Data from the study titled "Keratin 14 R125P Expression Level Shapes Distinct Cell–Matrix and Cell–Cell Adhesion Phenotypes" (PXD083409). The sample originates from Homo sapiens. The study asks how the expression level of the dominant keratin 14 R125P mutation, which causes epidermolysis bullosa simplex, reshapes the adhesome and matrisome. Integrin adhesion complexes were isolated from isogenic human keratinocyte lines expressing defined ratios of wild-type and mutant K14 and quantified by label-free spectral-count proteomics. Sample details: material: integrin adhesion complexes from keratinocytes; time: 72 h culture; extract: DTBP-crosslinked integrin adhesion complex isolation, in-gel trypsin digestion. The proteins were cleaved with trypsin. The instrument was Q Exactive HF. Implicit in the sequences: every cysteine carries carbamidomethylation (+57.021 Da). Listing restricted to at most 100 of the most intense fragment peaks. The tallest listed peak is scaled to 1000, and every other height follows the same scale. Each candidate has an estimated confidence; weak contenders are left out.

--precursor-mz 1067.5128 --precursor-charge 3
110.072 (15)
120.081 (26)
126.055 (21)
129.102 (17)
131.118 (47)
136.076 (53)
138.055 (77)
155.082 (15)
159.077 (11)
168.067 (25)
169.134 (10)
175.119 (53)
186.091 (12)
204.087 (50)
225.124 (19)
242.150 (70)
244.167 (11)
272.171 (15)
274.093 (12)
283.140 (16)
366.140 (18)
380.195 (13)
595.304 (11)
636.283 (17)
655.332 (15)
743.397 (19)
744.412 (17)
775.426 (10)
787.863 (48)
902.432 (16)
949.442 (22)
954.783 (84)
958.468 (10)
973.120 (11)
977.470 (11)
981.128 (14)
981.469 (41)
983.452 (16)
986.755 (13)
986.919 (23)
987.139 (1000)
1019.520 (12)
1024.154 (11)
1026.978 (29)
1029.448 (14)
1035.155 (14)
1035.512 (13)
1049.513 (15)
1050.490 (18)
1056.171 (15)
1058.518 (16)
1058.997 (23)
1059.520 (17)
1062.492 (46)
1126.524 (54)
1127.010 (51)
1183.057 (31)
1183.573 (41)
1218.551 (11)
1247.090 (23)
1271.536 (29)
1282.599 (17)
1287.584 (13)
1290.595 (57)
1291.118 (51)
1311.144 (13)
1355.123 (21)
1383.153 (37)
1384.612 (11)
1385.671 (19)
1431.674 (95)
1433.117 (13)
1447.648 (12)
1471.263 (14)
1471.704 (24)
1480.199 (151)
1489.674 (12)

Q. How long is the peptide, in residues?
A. It has 28 residues.

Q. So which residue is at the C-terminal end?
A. The residue is arginine (R).

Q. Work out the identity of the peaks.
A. y1 +R 175.119; y5 655.332; y11 1271.536; y11++ 636.283; y13++ +FR 787.863; y16++ +YVE 983.452; y17++ +S 1026.978; y18++ +A 1062.492; y19++ +Q 1126.524; y20++ +L 1183.057; y21++ +Q 1247.090; y22++ +S 1290.595; y24++ +GQ 1383.153; y25++ +P 1431.674; y25+++ 954.783; y26++ +P 1480.199; y26+++ 987.139; b2 +LQ 242.150; y26-NH3++ 1471.704; b2-NH3 225.124; int. PGQ 283.140; int. QPPG 380.195; immonium F 120.081; immonium Y 136.076

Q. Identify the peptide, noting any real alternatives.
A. {"LQPPGQSQLQASYVEFRPSQGCSPGYYR": "very strong"}